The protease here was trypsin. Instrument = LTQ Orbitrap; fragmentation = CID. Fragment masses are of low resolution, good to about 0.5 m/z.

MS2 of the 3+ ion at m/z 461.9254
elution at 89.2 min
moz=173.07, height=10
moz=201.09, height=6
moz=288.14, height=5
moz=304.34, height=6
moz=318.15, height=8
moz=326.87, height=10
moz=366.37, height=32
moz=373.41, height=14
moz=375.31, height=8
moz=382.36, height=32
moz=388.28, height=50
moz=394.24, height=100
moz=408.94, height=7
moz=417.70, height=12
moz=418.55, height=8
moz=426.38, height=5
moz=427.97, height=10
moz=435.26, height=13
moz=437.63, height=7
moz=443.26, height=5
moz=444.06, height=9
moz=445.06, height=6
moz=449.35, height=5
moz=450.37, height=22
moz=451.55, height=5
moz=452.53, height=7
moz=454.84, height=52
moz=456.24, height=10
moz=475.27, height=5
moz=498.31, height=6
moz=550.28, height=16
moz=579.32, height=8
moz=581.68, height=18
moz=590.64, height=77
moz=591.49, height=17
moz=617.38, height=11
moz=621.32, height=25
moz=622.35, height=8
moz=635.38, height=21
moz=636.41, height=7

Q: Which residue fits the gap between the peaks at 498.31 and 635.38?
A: The gap amounts to 137.07; the matching residue is histidine (H) at residue mass 137.06.

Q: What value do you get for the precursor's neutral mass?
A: Using (m/z − 1.00728) × 3, the mass is 1382.754 Da.

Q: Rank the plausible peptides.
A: LIRDHQADFLR, fairly high, 90%

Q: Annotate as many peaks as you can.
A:
* 288.14 = y2
* 318.15 = b5²⁺
* 373.41 = b6-H2O²⁺
* 375.31 = y6²⁺
* 382.36 = b6²⁺
* 417.70 = b7²⁺
* 435.26 = y3
* 444.06 = y7²⁺
* 456.24 = precursor-H2O³⁺
* 475.27 = b8²⁺
* 498.31 = b4
* 550.28 = y4
* 579.32 = y9²⁺
* 617.38 = b5-H2O
* 621.32 = y5
* 622.35 = y5+i
* 635.38 = b5
* 636.41 = b5+i

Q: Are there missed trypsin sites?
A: Uncut after R3; total 1.

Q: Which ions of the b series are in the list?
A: b4, b5, b6, b7 and b8.

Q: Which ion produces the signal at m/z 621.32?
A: m/z 621.32 is assigned as y5, that is, the last 5 residues (ADFLR), charge 1+.

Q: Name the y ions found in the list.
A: y2, y3, y4, y5, y6, y7 and y9.